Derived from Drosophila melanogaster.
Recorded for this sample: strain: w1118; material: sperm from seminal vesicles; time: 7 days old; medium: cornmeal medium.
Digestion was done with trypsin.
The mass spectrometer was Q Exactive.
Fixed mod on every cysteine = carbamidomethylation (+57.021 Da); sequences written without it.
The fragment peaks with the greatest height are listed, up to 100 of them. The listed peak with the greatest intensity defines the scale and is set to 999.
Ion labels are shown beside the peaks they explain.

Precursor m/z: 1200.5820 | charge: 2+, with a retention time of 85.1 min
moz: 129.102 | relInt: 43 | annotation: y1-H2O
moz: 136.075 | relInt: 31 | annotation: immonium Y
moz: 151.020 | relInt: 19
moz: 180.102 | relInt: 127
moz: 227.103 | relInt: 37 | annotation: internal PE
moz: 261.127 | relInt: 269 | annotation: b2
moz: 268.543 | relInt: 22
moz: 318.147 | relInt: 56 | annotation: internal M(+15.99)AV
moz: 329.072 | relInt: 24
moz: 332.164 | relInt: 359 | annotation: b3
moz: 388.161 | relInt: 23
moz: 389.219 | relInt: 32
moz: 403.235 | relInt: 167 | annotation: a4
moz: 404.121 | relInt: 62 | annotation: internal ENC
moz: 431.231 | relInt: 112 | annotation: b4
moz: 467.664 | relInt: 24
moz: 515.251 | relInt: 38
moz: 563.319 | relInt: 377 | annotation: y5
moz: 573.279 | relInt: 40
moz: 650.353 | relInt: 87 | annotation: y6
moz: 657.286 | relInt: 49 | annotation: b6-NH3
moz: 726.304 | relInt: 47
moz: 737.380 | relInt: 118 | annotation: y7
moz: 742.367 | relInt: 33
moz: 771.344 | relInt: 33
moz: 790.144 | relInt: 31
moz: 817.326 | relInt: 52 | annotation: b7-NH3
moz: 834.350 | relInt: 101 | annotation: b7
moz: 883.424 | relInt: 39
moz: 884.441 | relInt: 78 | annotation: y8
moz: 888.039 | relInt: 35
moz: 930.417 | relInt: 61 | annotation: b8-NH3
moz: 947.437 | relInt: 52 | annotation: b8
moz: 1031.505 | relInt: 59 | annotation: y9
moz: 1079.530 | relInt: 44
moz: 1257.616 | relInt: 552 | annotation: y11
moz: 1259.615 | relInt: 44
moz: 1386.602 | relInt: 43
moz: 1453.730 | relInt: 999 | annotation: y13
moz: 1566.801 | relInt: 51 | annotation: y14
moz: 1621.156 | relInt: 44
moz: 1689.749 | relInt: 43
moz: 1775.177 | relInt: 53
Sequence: LM(+15.99)AVENCLPVPEFFSSPGYVK
Probability: 0.99
Chemical formula: C110H166N24O32S2 | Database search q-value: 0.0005 | Source protein: Choline/carnitine acyltransferase domain-containing protein (Dmel\CG5265, Q9VEM4) | Protein positions: 533-553 | Stretches of unproven order: L1-M2, E5-C7, P9-V10, P11-E12, P17-K21